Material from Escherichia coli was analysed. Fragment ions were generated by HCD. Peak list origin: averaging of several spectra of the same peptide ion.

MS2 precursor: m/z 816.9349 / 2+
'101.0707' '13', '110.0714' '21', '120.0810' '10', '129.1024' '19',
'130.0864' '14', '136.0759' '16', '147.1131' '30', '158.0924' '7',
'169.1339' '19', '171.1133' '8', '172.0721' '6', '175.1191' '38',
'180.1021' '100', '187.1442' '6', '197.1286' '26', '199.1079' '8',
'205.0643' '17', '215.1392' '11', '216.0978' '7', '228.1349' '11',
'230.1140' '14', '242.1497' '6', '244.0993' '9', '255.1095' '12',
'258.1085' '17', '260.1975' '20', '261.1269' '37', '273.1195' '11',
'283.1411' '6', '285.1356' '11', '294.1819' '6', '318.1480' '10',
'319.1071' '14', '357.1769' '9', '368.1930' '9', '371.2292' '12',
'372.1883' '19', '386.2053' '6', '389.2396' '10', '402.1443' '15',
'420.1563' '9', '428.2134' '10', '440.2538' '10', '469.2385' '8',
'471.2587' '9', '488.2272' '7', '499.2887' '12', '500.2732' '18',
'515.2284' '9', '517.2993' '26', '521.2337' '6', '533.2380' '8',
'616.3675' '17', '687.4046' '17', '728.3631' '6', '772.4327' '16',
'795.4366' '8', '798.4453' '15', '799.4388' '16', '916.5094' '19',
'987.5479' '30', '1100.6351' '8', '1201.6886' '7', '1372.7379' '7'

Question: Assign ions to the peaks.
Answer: {"y1 +K": 147.1131, "y2 +I": 260.1975, "y3 +E": 389.2396, "y4 +Q": 517.2993, "y5 +V": 616.3675, "y6 +A": 687.4046, "y8 +TQ": 916.5094, "y9 +A": 987.5479, "y10 +L": 1100.6351, "y11 +T": 1201.6886, "y13 +GN": 1372.7379, "b2 +IM(+15.99)": 261.1269, "b3 +G": 318.1480, "b5 +NT": 533.2380, "y1-H2O": 129.1024, "y1-NH3": 130.0864, "y3-H2O": 371.2292, "y4-H2O": 499.2887, "y4-NH3": 500.2732, "b2-CH4SO": 197.1286, "b4-CH4SO": 368.1930, "b5-CH4SO": 469.2385, "b5-H2O": 515.2284, "int GNT-H2O": 255.1095, "int GNT": 273.1195, "int M(+15.99)GN": 319.1071, "int VQE": 357.1769, "int ATQA": 372.1883, "int GNTL": 386.2053, "int M(+15.99)GNT": 420.1563, "int AVQE": 428.2134, "immonium Q": 101.0707}

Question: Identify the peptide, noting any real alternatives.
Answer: IM(+15.99)GNTLATQAVQEIK
Probability: 0.99

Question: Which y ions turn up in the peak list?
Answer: y1, y2, y3, y4, y5, y6, y8, y9, y10, y11 and y13.

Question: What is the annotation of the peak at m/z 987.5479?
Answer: Peak at m/z 987.5479, assigned y9: the last 9 residues (ATQAVQEIK), charge 1+.